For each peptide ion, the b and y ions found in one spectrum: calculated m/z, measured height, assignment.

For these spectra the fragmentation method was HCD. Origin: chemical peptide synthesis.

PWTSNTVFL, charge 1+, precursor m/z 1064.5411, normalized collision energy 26
279.170 7 y2
284.139 26 b2
385.187 43 b3
472.219 22 b4
586.262 36 b5
687.310 45 b6
786.378 100 b7
933.446 52 b8

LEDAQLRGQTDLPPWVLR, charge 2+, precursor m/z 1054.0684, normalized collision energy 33
175.119 17 y1
243.134 1 b2
288.203 4 y2
358.161 2 b3
387.271 3 y3
429.198 1 b4
557.257 4 b5
573.351 1 y4
614.302 3 b11 2+
670.404 3 y5
670.844 3 b12 2+
719.370 3 b13 2+
767.456 31 y6
775.944 1 y13 2+
826.442 9 b7
875.492 83 y15 2+
880.540 100 y7
883.463 2 b8
910.471 1 b16 2+
933.005 23 y16 2+
995.567 3 y8
1011.522 1 b9
1096.615 5 y9
1227.596 85 b11
1281.695 14 y11
1340.680 19 b12
1437.733 1 b13

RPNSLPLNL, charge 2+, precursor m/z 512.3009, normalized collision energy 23
132.102 10 y1
246.145 40 y2
254.161 2 b2
284.664 5 b5 2+
333.190 36 b6 2+
359.229 1 y3
368.204 1 b3
389.732 7 b7 2+
446.754 32 b8 2+
455.236 3 b4
456.282 33 y4
568.320 100 b5
665.373 1 b6
778.457 91 b7
892.500 31 b8

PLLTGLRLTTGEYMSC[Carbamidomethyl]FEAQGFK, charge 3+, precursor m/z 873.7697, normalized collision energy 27
147.113 18 y1
211.144 100 b2
294.181 8 y2
324.228 31 b3
351.203 28 y3
376.245 8 b7 2+
425.276 9 b4
479.261 14 y4
537.240 9 y9 2+
550.298 24 y5
626.867 57 b12 2+
679.341 23 y6
708.398 50 b13 2+
773.919 15 b14 2+
817.435 18 b15 2+
826.409 42 y7
965.614 9 b9
986.440 34 y8
1073.472 98 y9
1098.017 29 y19 2+
1148.541 71 y20 2+
1204.513 34 y10
1205.083 97 y21 2+
1252.726 35 b12
1261.625 27 y22 2+
1367.576 13 y11
1415.789 30 b13

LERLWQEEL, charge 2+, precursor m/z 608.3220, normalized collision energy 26
132.102 38 y1
243.134 55 b2
261.145 9 y2
390.187 8 y3
399.235 19 b3
413.732 22 b6 2+
478.253 35 b7 2+
512.319 19 b4
542.775 44 b8 2+
698.398 56 b5
826.457 93 b6
955.500 100 b7
973.510 12 y7
1084.542 64 b8

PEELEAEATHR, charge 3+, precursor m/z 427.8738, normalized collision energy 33
156.593 5 y2 2+
175.119 40 y1
207.116 9 y3 2+
227.103 36 b2
242.635 11 y4 2+
307.156 4 y5 2+
312.178 31 y2
342.675 7 y6 2+
356.145 62 b3
407.196 2 y7 2+
413.226 59 y3
463.738 5 y8 2+
469.229 38 b4
484.263 100 y4
528.259 3 y9 2+
598.272 36 b5
613.305 48 y5
669.309 18 b6
684.342 38 y6
798.352 5 b7
813.385 19 y7
926.469 7 y8

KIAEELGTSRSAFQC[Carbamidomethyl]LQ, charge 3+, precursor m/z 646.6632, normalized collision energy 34
147.076 100 y1
242.186 6 b2
260.160 20 y2
313.223 2 b3
420.191 3 y3
442.266 3 b4
543.301 4 b10 2+
571.309 10 b5
586.817 3 b11 2+
622.336 23 b12 2+
684.393 6 b6
695.870 28 b13 2+
741.414 3 b7
759.899 34 b14 2+
839.914 13 b15 2+
896.457 3 b16 2+
1243.664 3 b12
1390.733 3 b13

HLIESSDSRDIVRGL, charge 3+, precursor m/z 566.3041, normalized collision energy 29
132.102 4 y1
189.123 1 y2
251.150 41 b2
345.224 1 y3
364.234 5 b3
444.293 1 y4
458.272 80 y8 2+
493.277 3 b4
513.254 1 b9 2+
515.786 1 y9 2+
557.377 3 y5
559.302 1 y10 2+
570.768 1 b10 2+
580.309 1 b5
602.818 9 y11 2+
627.310 1 b11 2+
667.339 23 y12 2+
667.341 23 b6
672.404 2 y6
723.881 100 y13 2+
780.423 47 y14 2+
782.368 15 b7

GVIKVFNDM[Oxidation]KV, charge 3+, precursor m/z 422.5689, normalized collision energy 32
118.086 65 y1
157.097 78 b2
246.181 62 y2
270.181 15 b3
393.217 63 y3
497.345 22 b5
498.763 42 y8 2+
508.244 29 y4
555.305 24 y9 2+
622.286 29 y5
644.413 11 b6
769.355 66 y6
868.423 100 y7
996.518 12 y8

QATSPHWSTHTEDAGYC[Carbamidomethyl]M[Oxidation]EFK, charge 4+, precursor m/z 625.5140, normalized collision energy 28
147.113 30 y1
200.103 9 b2
294.181 25 y2
365.649 27 y5 2+
423.224 7 y3
447.180 30 y6 2+
475.691 7 y7 2+
567.260 5 b10 2+
570.259 39 y4
617.784 6 b11 2+
672.273 7 y16 3+
704.624 20 y17 3+
730.290 100 y5
733.635 6 y18 3+
767.318 46 y19 3+
790.997 11 y20 3+
803.848 8 b15 2+
893.353 19 y6
939.377 18 y15 2+
950.375 25 y7
1021.412 12 y8
1136.439 13 y9

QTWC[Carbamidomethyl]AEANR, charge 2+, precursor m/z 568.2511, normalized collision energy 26
175.119 7 y1
230.114 23 b2
289.162 12 y2
360.199 38 y3
360.658 16 y6 2+
416.193 21 b3
453.698 25 y7 2+
489.242 50 y4
504.222 3 y8 2+
560.279 100 y5
576.224 1 b4
647.261 1 b5
720.309 85 y6
776.303 1 b6
906.389 71 y7
1007.436 9 y8

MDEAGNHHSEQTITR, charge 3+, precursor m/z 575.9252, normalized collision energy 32
175.119 8 y1
247.075 32 b2
276.167 5 y2
376.117 12 b3
389.251 4 y3
447.154 2 b4
486.249 8 y8 2+
490.298 7 y4
554.778 12 y9 2+
611.800 4 y10 2+
618.357 7 y5
640.311 35 y11 2+
675.829 45 y12 2+
740.350 49 y13 2+
747.400 7 y6
797.864 100 y14 2+
834.432 18 y7
971.490 11 y8

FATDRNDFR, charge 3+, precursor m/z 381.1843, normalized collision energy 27
175.119 9 y1
219.111 9 y3 2+
219.113 9 b2
322.187 98 y2
354.183 13 y5 2+
411.696 6 y6 2+
437.214 1 y3
462.220 76 y7 2+
497.739 100 y8 2+
551.257 3 y4
820.358 2 b7